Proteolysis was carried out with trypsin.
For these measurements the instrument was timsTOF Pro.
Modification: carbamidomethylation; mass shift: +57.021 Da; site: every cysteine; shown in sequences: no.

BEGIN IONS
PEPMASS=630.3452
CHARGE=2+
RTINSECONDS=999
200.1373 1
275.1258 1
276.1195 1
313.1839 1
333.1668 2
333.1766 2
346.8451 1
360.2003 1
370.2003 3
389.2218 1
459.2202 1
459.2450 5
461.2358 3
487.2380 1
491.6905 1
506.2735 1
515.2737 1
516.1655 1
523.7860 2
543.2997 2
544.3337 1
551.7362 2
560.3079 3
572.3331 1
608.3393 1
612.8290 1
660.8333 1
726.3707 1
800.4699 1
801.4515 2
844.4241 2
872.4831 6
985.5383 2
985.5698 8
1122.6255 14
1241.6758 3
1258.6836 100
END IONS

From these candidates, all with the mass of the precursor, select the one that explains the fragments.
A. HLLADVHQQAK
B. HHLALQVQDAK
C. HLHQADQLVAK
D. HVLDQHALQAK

(B)

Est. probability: 99%
Annotated peaks: y10 = 1122.6255, y9 = 985.5698, y8 = 872.4831, b4 = 459.2450, b3-H2O = 370.2003, y5 = 560.3079, y4 = 461.2358, y3 = 333.1766, y7 = 801.4515, b2 = 275.1258, b5 = 572.3331, a5 = 544.3337